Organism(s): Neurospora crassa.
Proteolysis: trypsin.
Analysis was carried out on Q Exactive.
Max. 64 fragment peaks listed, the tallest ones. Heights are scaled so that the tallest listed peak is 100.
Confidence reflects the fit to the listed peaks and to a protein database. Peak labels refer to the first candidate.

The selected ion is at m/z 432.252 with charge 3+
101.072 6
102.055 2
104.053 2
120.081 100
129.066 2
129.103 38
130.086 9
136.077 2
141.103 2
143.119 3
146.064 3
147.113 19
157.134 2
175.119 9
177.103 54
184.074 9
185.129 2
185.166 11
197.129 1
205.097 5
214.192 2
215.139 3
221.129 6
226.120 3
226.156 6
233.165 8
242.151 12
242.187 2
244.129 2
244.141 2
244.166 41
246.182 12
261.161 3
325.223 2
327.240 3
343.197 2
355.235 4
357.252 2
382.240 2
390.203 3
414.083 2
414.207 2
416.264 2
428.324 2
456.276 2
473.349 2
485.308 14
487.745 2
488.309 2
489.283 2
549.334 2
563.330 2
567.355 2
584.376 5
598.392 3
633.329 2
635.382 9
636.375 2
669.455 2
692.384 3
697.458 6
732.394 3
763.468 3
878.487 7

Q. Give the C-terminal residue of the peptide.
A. K = lysine.

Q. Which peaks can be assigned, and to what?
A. 147.11 -> y1 | 246.18 -> y2 | 488.31 -> y4 | 635.38 -> y5 | 763.47 -> y6 | 382.24 -> y6++ | 878.49 -> y7 | 489.28 -> y8++ | 205.10 -> b2 | 129.10 -> y1-H2O | 130.09 -> y1-NH3 | 177.10 -> a2 | 233.17 -> internal FI-CO | 244.13 -> internal DK | 261.16 -> internal FI | 343.20 -> internal VDK | 390.20 -> internal FLE | 102.06 -> imm E | 120.08 -> imm F

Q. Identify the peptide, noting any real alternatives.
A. GFIVDKFLEVK - 99%